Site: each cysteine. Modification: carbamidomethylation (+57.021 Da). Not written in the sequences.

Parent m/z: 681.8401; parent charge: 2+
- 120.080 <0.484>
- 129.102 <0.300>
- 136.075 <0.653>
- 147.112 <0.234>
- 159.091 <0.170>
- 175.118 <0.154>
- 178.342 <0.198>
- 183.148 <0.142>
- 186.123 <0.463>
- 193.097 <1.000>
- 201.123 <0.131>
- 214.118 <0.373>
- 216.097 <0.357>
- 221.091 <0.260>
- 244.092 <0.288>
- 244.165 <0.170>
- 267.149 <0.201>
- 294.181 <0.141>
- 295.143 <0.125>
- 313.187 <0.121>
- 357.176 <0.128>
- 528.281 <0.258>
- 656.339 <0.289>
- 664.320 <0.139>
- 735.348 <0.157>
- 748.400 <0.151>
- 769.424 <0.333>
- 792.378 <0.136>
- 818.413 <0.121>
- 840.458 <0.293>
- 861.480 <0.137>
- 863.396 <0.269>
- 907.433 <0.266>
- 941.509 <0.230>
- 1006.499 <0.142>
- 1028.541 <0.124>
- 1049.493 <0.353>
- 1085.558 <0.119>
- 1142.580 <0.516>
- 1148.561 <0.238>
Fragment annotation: y1 +K (147.112), y2 +F (294.181), y4 +SF (528.281), y5 +Q (656.339), y6 +I (769.424), y7 +A (840.458), y8 +T (941.509), y9 +S (1028.541), y10 +G (1085.558), y11 +G (1142.580), b2 +GY (221.091), y1-H2O (129.102), a2 (193.097), int. QS (216.097), int. FF-CO (267.149), int. FF (295.143), int. AIQ (313.187), imm F (120.080), imm Y (136.075)
Leading candidate: GYGGSTAIQSFFK 99%
Chemical formula: C63H91N15O19
Monoisotopic mass: 1361.6616 Da
Mass error: +3.0 ppm
Backbone bonds with an ion: 10 of 12
Measured neutral mass: 1361.666 Da

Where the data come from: The sample derives from Arabidopsis thaliana. Conditions of this sample: material: whole seedlings; time: 11 days old. The proteins underwent trypsin digestion. Tandem mass spectra were obtained on Orbitrap Fusion Lumos by means of HCD fragmentation.